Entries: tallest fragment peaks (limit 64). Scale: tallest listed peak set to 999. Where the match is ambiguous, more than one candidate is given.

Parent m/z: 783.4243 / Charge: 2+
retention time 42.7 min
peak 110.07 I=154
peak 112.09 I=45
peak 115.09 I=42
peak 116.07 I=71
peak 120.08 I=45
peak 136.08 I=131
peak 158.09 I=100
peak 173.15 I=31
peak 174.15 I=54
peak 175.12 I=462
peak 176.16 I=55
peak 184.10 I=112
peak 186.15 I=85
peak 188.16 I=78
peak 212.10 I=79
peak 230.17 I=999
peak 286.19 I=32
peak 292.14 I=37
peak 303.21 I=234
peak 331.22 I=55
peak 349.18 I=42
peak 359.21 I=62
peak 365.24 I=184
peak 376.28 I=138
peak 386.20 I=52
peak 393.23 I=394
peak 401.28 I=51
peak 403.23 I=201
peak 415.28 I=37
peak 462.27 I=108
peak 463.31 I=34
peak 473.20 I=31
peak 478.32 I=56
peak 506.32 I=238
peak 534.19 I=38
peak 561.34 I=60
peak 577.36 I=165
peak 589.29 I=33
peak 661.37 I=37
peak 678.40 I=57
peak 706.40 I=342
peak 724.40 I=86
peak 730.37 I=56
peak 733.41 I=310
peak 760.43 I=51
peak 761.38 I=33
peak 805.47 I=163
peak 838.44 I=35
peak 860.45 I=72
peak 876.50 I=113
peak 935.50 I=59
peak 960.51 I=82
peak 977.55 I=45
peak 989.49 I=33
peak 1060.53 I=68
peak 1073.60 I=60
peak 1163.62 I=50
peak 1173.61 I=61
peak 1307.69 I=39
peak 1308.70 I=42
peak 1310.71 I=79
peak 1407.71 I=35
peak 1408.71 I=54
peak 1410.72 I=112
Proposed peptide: [+229.1629]-YLAEVATGEK[+100.0160]R
Conf.: 90%
Modifications: a TMT 6/10/11-plex tag on the N-terminus and succinylation on K10
Monoisotopic mass: 1564.8300 Da
Source protein: 14-3-3 protein gamma (Ywhag, P61982)
Taxon: Mus musculus
Observed mass: 1564.834 Da
Residues the ladder does not order: G8-E9
Matched peaks: 112.09 is immonium R-NH3; 136.08 is immonium Y; 158.09 is y1-NH3+; 175.12 is y1+; 230.17 is cleaved tag; 365.24 is a1+; 386.20 is y2-NH3+; 393.23 is b1+; 403.23 is y2+; 478.32 is a2+; 506.32 is b2+; 577.36 is b3+; 589.29 is y4+; 678.40 is a4+; 706.40 is b4+; 761.38 is y6+; 805.47 is b5+; 860.45 is y7+; 876.50 is b6+; 977.55 is b7+; 989.49 is y8+; 1060.53 is y9+; 1163.62 is b9+; 1173.61 is y10+

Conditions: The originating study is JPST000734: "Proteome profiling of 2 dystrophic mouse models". The sample comes from Mus musculus. The sample: strain: C57BL/6 background; material: tibialis anterior muscle; health: mixed: healthy and Duchenne muscular dystrophy models; time: 16 weeks of age; multiplexed genotypes: wild type, mdx, mdx52 (3 mice each); fraction: IEF fraction 34. Digestion of the proteins employed trypsin. Fragment spectra were generated by HCD and measured on Q Exactive.